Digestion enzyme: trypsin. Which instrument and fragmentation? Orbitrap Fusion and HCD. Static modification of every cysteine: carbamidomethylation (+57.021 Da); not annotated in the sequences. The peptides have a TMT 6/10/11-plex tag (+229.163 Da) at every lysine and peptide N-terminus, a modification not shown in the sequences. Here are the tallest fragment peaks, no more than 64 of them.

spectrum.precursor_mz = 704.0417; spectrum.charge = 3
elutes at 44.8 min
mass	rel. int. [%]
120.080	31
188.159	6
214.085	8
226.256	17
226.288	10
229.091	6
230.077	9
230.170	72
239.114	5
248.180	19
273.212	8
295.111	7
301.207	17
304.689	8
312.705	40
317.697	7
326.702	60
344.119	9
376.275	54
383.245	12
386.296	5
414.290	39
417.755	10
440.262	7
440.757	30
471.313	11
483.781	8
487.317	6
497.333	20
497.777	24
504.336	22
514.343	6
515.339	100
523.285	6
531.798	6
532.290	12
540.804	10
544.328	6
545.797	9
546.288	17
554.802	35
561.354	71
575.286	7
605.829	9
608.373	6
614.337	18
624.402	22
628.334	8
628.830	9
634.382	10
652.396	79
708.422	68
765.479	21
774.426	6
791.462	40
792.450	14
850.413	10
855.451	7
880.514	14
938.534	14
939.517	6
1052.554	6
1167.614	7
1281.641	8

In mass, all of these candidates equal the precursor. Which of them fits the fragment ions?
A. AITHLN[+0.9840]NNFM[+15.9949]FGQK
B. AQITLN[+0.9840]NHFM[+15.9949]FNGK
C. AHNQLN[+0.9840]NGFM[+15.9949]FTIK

A

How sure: 95%
Marked peaks: y1 (376.275), y2 (504.336), y3 (561.354), y4 (708.422), y5 (855.451), b1 (301.207), b2 (414.290), b3 (515.339), b4 (652.396), b4++ (326.702), b5 (765.479), b5++ (383.245), b6 (880.514), b6++ (440.757), b7++ (497.777), b8++ (554.802), b9++ (628.334), y3-NH3 (544.328), y5-CH4SO (791.462), y6-CH4SO (938.534), y9-CH4SO (1281.641), b3-H2O (497.333), b4-H2O (634.382), b4-H2O++ (317.697), b8-H2O++ (545.797), b8-NH3++ (546.288), a1 (273.212), a2 (386.296), a4 (624.402), internal-NN (229.091), internal-N[+0.9840]N (230.077), internal-TH (239.114), internal-FM[+15.9949] (295.111), internal-N[+0.9840]NN (344.119), Imm-F (120.080), cleaved tag (230.170), b9++ iso1 (628.830)